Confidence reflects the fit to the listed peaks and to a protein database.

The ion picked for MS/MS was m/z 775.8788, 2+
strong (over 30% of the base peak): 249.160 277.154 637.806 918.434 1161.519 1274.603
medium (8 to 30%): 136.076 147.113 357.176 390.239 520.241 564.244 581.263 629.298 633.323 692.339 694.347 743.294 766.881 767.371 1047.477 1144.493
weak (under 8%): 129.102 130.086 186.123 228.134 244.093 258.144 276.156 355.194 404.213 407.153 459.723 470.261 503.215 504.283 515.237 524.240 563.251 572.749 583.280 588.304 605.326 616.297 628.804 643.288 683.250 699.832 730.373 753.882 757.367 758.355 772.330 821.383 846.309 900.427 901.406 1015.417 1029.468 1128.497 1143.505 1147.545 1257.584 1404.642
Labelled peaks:
y1 +K: 147.113
y2 +E: 276.156
y3 +Q: 404.213
y4 +C(cam): 564.244
y5 +K: 692.339
y6 +E: 821.383
y7 +P: 918.434
y7^2+: 459.723
y8 +E: 1047.477
y8^2+: 524.240
y9 +N: 1161.519
y9^2+: 581.263
y10 +I: 1274.603
y10^2+: 637.806
y11^2+ +I: 694.347
b2 +YI: 277.154
b3 +I: 390.239
b4 +N: 504.283
b5 +E: 633.323
b6 +P: 730.373
b9 +EKC(cam): 1147.545
b11 +QE: 1404.642
y1-H2O: 129.102
y1-NH3: 130.086
y2-H2O: 258.144
y7-H2O: 900.427
y7-NH3: 901.406
y8-H2O: 1029.468
y8-H2O^2+: 515.237
y9-H2O: 1143.505
y9-NH3: 1144.493
y9-NH3^2+: 572.749
y10-H2O^2+: 628.804
b5-NH3: 616.297
b10-H2O: 1257.584
b10-H2O^2+: 629.298
a2: 249.160
a5: 605.326
precursor-H2O^2+: 766.881
precursor-NH3^2+: 767.371
internal IN: 228.134
internal NE: 244.093
internal PEK: 355.194
internal INE: 357.176
internal IINE: 470.261
internal PEKC(cam)Q: 643.288
internal PEKC(cam)QE: 772.330
imm. Y: 136.076
Rank 1: YIINEPEKC(cam)QEK (prob. 0.99)
Calculated monoisotopic mass: 1549.7446 Da
Bond coverage: 11 of 11
Observed mass: 1549.743 Da
Order not shown by the fragments: none

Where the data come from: The sample: run type: standard. Fragment ions were generated by HCD. These are synthetic peptides, not a digest.